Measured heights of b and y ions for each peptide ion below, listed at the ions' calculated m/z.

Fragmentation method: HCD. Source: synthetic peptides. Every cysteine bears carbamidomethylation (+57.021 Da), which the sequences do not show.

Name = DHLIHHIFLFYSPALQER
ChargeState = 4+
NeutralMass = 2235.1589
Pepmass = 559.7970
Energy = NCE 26
mass  RelativeIntensity  Ion
175.119  445  y_1
216.614  45  y_3 2+
253.093  571  b_2
273.156  557  y_4 2+
304.162  628  y_2
357.201  10000  y_6 2+
366.177  392  b_3
377.193  345  b_6 2+
400.717  1504  y_7 2+
432.220  2983  y_3
433.735  758  b_7 2+
479.261  271  b_4
507.269  2025  b_8 2+
508.598  737  b_12 3+
540.949  101  b_13 3+
540.956  101  y_13 3+
545.304  5122  y_4
563.811  6235  b_9 2+
616.341  3640  y_5
624.337  396  y_15 3+
637.346  9009  b_10 2+
713.394  8203  y_6
718.877  3062  b_11 2+
753.379  4697  b_6
762.393  3101  b_12 2+
800.426  1071  y_7
810.920  181  b_13 2+
810.930  181  y_13 2+
846.438  817  b_14 2+
866.463  477  b_7
963.489  91  y_8
1013.532  480  b_8
1126.616  504  b_9
1273.684  434  b_10

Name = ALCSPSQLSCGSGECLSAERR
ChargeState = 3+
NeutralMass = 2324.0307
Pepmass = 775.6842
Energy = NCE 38
mass  RelativeIntensity  Ion
166.114  387  y_2 2+
175.119  5884  y_1
185.128  5044  b_2
266.154  421  y_4 2+
331.220  2808  y_2
345.159  2034  b_3
446.227  594  y_7 2+
539.259  576  y_9 2+
611.286  2078  y_11 2+
618.332  479  y_5
691.301  2135  y_12 2+
731.416  353  y_6
734.817  5737  y_13 2+
791.359  4097  y_14 2+
855.388  1733  y_15 2+
891.447  825  y_7
898.904  5356  y_16 2+
947.431  10000  y_17 2+
990.947  4790  y_18 2+
1020.489  508  y_8
1070.962  3303  y_19 2+
1104.481  340  b_10
1164.543  341  y_10
1221.564  556  y_11
1381.595  402  y_12
1468.627  438  y_13

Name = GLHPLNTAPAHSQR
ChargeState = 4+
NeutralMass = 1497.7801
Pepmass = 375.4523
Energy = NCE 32
mass  RelativeIntensity  Ion
171.113  365  b_2
175.119  1788  y_1
232.458  543  y_6 3+
264.138  5483  y_4 2+
299.656  3821  y_5 2+
303.178  690  y_2
308.172  4126  b_3
348.183  10000  y_6 2+
383.701  1409  y_7 2+
390.210  4792  y_3
405.224  583  b_4
518.309  1578  b_5
527.268  4260  y_4
598.306  3721  y_5
632.352  1346  b_6
695.358  2949  y_6
733.399  828  b_7
766.395  381  y_7

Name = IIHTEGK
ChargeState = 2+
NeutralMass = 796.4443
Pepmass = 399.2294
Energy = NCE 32
mass  RelativeIntensity  Ion
147.113  10000  y_1
204.134  3499  y_2
286.145  6255  y_5 2+
297.666  7158  b_5 2+
333.177  1722  y_3
342.687  2925  y_6 2+
434.225  7480  y_4
571.283  9185  y_5
684.367  2003  y_6

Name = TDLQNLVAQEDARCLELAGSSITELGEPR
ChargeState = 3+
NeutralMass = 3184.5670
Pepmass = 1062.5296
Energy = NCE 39
mass  RelativeIntensity  Ion
175.119  4692  y_1
217.082  2788  b_2
272.172  10000  y_2
330.166  994  b_3
458.225  1453  b_4
458.236  1453  y_4
571.320  1532  y_5
685.352  1019  b_6
801.410  1003  y_7
980.002  2864  y_18 2+
1001.526  1136  y_9
1145.580  1517  y_11
1216.617  1500  y_12
1251.119  1760  y_23 2+

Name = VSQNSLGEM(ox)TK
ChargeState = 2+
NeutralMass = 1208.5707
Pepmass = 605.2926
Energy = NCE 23
mass  RelativeIntensity  Ion
147.113  1058  y_1
187.108  2198  b_2
248.160  859  y_2
315.166  960  b_3
395.196  1154  y_3
429.209  1874  b_4
512.242  10000  y_9 2+
516.241  1548  b_5
524.238  1294  y_4
555.758  8125  y_10 2+
581.260  9863  y_5
629.325  1709  b_6
686.347  293  b_7
694.344  4651  y_6
781.376  4861  y_7
815.389  302  b_8
895.419  7725  y_8
1023.478  2188  y_9
1063.472  382  b_10
1110.510  1901  y_10